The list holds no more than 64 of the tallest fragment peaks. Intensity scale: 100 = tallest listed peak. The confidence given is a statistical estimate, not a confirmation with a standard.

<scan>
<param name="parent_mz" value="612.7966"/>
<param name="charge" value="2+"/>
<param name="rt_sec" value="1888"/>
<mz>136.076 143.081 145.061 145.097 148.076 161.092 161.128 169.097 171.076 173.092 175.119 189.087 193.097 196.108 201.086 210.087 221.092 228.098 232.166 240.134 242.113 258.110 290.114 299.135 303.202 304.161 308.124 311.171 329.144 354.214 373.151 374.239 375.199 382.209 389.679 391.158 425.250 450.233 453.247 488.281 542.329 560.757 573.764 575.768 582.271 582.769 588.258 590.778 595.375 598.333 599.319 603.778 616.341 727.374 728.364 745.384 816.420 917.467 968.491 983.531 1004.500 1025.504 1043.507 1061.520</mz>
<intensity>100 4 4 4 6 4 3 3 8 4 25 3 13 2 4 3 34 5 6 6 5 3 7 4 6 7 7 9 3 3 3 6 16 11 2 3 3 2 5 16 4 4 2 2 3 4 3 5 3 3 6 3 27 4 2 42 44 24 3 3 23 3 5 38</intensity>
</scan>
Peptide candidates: {"YGSTAEQLAER": 0.99}
Precursor error: +0.3 ppm
Bonds covered: 10 of 10
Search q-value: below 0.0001
Source protein: DSBA oxidoreductase (Rmet_5788, Q1LB29)
Residues: 66-76
Organism: Cupriavidus metallidurans
Peak annotations:
175.119,y(1)
304.161,y(2)
375.199,y(3)
488.281,y(4)
616.341,y(5)
745.384,y(6)
816.420,y(7)
917.467,y(8)
1004.500,y(9)
1061.520,y(10)
221.092,b(2)
308.124,b(3)
598.333,y(5)-H2O
599.319,y(5)-NH3
727.374,y(6)-H2O
728.364,y(6)-NH3
450.233,y(8)-H2O²⁺
1043.507,y(10)-H2O
290.114,b(3)-H2O
391.158,b(4)-H2O
193.097,a(2)
145.061,int(GS)
145.097,int(TA-CO)
161.092,int(ST-CO)
171.076,int(ST-H2O)
173.092,int(TA)
189.087,int(ST)
201.086,int(AE)
258.110,int(EQ)
329.144,int(AEQ)
136.076,imm Y

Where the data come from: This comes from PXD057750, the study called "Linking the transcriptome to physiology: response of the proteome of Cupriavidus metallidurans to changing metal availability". Organism: Cupriavidus metallidurans CH34. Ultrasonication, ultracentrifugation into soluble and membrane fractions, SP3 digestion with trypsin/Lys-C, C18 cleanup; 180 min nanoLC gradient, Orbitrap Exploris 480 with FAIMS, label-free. Conditions of this sample: medium: Tris-buffered mineral salt medium with sodium gluconate. Cleavage enzyme: trypsin. Instrument = Orbitrap Exploris 480; fragmentation = HCD.